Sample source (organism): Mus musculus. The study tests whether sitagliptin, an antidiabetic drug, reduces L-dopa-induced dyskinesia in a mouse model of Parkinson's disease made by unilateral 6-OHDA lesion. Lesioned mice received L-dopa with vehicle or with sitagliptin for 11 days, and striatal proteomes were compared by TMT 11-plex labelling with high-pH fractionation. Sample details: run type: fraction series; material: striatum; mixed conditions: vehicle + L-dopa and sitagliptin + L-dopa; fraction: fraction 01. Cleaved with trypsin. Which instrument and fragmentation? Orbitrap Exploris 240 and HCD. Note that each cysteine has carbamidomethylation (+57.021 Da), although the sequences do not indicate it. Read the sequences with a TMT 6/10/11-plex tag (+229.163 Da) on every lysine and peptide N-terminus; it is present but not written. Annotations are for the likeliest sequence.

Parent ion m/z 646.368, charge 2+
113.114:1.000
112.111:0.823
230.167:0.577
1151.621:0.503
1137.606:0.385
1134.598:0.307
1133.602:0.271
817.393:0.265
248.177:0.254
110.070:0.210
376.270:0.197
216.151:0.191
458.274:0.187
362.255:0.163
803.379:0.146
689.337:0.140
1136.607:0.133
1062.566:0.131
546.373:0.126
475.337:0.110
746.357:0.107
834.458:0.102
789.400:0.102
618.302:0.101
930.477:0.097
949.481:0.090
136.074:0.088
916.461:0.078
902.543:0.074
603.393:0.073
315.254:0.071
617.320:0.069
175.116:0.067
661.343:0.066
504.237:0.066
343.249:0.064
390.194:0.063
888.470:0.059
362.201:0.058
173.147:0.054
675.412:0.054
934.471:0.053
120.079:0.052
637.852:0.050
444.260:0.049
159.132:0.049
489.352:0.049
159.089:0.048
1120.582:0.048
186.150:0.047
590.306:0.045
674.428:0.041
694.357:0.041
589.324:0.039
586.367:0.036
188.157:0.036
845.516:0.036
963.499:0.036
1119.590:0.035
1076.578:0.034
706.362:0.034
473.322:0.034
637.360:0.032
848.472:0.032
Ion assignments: y1 +K = 376.27 | y2 +L = 489.35 | y3 +G = 546.37 | y4 +E = 675.41 | y6 +GL = 845.52 | y7 +G = 902.54 | b1 +C = 390.19 | b3 +GG = 504.24 | b4 +L = 617.32 | b5 +E = 746.36 | b6 +G = 803.38 | b7 +L = 916.46 | a1 = 362.20 | a4 = 589.32 | a7 = 888.47 | prec-H2O++ = 637.36 | prec-NH3++ = 637.85 | tag ion = 230.17
Assignment: CGGLEGLK
Assignment confidence: 90%
Chemical formula: C50[13C]8H100N12[15N]2O16S; Share of listed intensity explained: 22%; Cleavages seen: 7 of 7; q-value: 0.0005; Protein match: Protein tyrosine phosphatase domain-containing protein 1 (Ptpdc1, Q6NZK8); Protein positions: 461-468; Species: Mus musculus